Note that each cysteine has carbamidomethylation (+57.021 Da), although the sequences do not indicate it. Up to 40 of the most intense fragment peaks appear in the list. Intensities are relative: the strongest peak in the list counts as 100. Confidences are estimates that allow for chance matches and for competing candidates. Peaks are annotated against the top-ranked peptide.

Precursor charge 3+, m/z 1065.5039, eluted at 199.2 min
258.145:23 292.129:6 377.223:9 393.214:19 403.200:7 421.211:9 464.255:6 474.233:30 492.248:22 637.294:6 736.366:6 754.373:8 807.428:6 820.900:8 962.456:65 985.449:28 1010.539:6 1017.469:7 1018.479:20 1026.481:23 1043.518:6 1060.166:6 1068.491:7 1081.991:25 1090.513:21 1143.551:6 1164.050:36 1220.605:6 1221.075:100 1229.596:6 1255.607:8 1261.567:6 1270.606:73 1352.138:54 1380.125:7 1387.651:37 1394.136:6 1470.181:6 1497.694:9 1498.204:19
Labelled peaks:
- y3 +VMK, 377.223
- y8, 985.449
- y14++, 820.900
- y17++ +PAD, 962.456
- y18++ +Q, 1026.481
- y19++ +Q, 1090.513
- y20++ +F, 1164.050
- y21++ +N, 1221.075
- y22++ +V, 1270.606
- y24++ +AY, 1387.651
- y26++ +GY, 1497.694
- b3 +SLG, 258.145
- b4 +Y, 421.211
- b5 +A, 492.248
- b7 +YV, 754.373
- b10 +NFQ, 1143.551
- b24++, 1352.138
- y18-H2O++, 1017.469
- y19-NH3++, 1081.991
- b4-H2O, 403.200
- b5-H2O, 474.233
- b6-H2O, 637.294
- b7-H2O, 736.366
- a4, 393.214
- a5, 464.255
- GYA internal, 292.129
- y26++ M+1, 1498.204
Possible sequences: {"SLGYAYVNFQQPADAERALDTMNFDVMK": 0.99}
Modifications: none | Elemental formula: C141H212N36O45S2 | Calculated monoisotopic mass: 3193.4849 Da | Precursor mass error: +1.6 ppm | Share of listed intensity explained: 87% | Taxon: Mus musculus

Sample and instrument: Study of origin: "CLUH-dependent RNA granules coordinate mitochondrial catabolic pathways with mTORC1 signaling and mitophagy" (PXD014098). Species of origin: Mus musculus. Recorded for this sample: material: primary hepatocytes; genotype: liver-specific Cluh knockout. Digested with trypsin. MS/MS on Q Exactive, fragmentation by HCD.